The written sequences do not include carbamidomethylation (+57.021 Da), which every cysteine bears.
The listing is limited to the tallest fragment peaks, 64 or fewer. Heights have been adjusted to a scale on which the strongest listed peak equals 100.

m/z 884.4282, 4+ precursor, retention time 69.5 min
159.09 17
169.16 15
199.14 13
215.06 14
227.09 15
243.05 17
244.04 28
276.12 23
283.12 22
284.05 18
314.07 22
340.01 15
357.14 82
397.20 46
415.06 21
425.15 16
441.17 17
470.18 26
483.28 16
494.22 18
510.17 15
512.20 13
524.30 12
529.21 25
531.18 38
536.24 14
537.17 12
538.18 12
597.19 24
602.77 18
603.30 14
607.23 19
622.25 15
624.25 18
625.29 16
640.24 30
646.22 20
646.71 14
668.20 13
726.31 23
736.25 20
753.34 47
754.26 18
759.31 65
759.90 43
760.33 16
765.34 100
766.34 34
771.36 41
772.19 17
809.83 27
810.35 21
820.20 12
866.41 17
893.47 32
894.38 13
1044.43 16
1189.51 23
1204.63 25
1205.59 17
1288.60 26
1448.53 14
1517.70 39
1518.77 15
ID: no confident match

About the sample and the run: Proteins were cut into peptides with trypsin. The method of fragmentation was HCD. Fragment tolerance: 0.5 m/z.